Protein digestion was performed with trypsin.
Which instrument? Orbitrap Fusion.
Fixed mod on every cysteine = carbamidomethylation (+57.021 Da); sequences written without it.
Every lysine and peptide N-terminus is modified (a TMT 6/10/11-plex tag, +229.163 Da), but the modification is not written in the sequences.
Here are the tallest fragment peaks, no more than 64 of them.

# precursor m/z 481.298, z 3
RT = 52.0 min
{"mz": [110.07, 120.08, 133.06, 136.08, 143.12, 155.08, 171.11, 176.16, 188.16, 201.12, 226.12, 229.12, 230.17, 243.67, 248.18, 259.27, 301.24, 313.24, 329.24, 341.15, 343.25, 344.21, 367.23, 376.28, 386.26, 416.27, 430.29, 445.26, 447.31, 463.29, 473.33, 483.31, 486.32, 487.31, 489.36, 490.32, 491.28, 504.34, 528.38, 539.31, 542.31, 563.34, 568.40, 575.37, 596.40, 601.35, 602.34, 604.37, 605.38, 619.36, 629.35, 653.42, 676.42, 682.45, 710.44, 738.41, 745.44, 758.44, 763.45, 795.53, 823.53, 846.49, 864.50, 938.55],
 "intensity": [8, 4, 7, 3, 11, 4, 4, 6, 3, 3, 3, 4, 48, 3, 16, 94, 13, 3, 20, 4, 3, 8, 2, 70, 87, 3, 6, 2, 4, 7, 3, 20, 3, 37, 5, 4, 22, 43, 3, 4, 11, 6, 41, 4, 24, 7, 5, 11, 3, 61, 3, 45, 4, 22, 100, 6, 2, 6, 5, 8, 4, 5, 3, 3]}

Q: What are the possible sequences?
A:
  VGPIGGIDQK (almost certain)

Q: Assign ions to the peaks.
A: 376.28: y1 | 504.34: y2 | 619.36: y3 | 846.49: y6 | 329.24: b1 | 386.26: b2 | 483.31: b3 | 596.40: b4 | 653.42: b5 | 710.44: b6 | 823.53: b7 | 938.55: b8 | 486.32: y2-H2O | 487.31: y2-NH3 | 601.35: y3-H2O | 602.34: y3-NH3 | 301.24: a1 | 568.40: a4 | 682.45: a6 | 795.53: a7 | 143.12: int. IG-CO | 155.08: int. GP | 171.11: int. IG | 201.12: int. ID-CO | 229.12: int. ID | 230.17: cleaved tag

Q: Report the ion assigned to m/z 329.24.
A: The annotation at m/z 329.24 is b1, which stands for the first residue (V), charge 1+.